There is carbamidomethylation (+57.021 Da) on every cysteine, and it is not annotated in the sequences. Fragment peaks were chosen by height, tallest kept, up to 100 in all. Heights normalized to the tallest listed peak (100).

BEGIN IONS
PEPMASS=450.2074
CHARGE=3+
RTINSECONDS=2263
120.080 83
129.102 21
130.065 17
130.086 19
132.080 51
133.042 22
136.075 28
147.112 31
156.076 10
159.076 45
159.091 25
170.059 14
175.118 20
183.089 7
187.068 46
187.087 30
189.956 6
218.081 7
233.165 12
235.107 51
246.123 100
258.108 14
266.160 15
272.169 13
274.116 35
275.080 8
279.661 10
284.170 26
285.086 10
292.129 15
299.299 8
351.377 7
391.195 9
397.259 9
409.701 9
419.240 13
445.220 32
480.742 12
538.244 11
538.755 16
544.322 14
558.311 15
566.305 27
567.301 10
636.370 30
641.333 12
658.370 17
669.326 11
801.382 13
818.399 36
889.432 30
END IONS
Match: SWDAACNFLHK (prob. 99%)
Chemical formula: C60H85N17O17S | Calculated monoisotopic mass: 1347.6030 Da | Precursor mass error: -2.0 ppm | Intensity explained: 53% | Cleavages seen: 9 of 10 | Source protein: Dynamin-like GTPase OPA1, mitochondrial (eat-3, Q18965) | Location: 741-751 | Species: Caenorhabditis elegans | Precursor neutral mass: 1347.600 Da | Order taken from the database: S1-W2
Ion assignments: 120.080 = imm. F; 129.102 = y1-18; 130.086 = y1-17; 133.042 = imm. C(cam); 147.112 = y1; 159.091 = imm. W; 246.123 = a2; 258.108 = internal-DAA; 266.160 = y2-18; 274.116 = b2; 275.080 = internal-CN; 284.170 = y2; 397.259 = y3; 409.701 = y6^2; 445.220 = y7^2; 480.742 = y8^2; 538.244 = y9^2; 544.322 = y4; 641.333 = y5-17; 658.370 = y5; 801.382 = y6-17; 818.399 = y6; 889.432 = y7

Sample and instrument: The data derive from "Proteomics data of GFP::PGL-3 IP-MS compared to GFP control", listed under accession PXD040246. Organism of origin: Caenorhabditis elegans. Experimental condition: material: embryos; treatment: heat stress (26 °C); extract: GFP-Trap immunoprecipitation. The peptides result from digestion with trypsin. Spectra from Orbitrap Exploris 480, fragmentation method HCD.